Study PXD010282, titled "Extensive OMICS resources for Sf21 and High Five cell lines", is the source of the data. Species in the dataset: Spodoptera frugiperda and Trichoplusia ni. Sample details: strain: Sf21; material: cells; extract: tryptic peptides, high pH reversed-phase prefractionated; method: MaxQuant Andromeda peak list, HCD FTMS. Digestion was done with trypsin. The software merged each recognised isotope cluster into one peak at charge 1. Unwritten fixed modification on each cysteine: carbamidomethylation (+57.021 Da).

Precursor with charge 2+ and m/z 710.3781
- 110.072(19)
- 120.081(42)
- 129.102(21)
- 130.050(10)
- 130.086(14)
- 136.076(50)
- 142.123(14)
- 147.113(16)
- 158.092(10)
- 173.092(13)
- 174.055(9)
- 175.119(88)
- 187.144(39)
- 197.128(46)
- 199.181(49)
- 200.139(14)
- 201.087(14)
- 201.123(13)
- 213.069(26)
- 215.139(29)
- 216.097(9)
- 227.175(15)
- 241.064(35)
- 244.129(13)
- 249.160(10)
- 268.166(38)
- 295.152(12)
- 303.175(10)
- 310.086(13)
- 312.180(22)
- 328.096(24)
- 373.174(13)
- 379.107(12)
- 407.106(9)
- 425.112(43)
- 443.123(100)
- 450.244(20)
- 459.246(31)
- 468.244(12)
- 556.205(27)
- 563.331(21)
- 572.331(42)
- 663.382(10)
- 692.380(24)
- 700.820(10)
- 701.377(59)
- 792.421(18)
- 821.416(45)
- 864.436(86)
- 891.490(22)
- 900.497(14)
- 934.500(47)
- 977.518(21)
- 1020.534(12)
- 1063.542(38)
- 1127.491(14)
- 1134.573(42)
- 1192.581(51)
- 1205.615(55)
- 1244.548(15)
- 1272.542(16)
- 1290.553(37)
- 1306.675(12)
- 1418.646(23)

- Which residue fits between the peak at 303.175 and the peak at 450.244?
  The gap comes to 147.069. The residue that fits is phenylalanine (F), residue mass 147.068.

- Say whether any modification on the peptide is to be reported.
  No reportable modification.

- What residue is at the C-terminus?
  R, that is, arginine.

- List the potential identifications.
  ITAAELEELFQR
ID confidence: 0.99
Alternative assignments: -

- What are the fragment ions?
  m/z 175.119: y1
m/z 701.377: prec-H2O++
m/z 1205.615: y10
m/z 934.500: y7
m/z 197.128: b2-H2O
m/z 821.416: y6
m/z 1134.573: y9
m/z 120.081: F immonium
m/z 187.144: a2
m/z 268.166: b3-H2O
m/z 1063.542: y8
m/z 215.139: b2
m/z 563.331: y4
m/z 450.244: y3
m/z 201.087: internal AE
m/z 173.092: internal TA
m/z 373.174: internal TAAE
m/z 244.129: internal TAA
m/z 1306.675: y11
m/z 468.244: b5-H2O
m/z 158.092: y1-NH3
m/z 303.175: y2